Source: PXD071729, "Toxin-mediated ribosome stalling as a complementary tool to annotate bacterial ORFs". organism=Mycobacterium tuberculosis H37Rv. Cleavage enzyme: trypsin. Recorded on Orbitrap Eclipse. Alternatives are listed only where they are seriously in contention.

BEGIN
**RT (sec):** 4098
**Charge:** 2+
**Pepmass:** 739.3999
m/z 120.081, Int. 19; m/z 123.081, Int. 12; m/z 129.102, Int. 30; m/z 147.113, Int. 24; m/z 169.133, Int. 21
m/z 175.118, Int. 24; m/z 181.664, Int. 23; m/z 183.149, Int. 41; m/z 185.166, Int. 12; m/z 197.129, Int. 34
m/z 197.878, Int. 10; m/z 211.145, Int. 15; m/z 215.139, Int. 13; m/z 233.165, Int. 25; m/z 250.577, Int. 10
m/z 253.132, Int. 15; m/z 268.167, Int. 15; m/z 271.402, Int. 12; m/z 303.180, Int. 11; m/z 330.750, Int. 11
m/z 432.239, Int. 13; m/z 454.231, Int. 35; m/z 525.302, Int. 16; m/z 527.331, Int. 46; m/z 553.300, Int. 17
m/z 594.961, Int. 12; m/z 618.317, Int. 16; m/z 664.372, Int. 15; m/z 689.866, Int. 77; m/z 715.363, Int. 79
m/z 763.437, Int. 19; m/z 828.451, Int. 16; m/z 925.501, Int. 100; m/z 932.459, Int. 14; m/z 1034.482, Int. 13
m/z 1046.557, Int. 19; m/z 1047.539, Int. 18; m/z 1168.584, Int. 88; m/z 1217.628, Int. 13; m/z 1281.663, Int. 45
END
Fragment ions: 147.113 y1 +K, 618.317 y6, 715.363 y7 +P, 828.451 y8 +L, 925.501 y9 +P, 1168.584 y12 +GGE, 1281.663 y13 +I, 689.866 y14++ +P, 197.129 b2 +VP, 553.300 b6, 763.437 b8 +PL, 1046.557 b11 +PGE, 129.102 y1-H2O, 169.133 a2, 525.302 a6, 183.149 int(PI-CO), 211.145 int(PI), 268.167 int(PIG), 454.231 int(PIGGE)
Candidate: VPIGGEPLPGEVADK
Est. probability: 0.99
Modifications: none | Theoretical neutral mass: 1476.7824 Da | Precursor error: +1.9 ppm | Bonds covered: 9 of 14 | From protein: Peptide synthetase MbtE (Peptide synthase) (mbtE, I6Y0L1) | Protein positions: 688-702 | Order taken from the database: G4-E6, G10-E11, V12-D14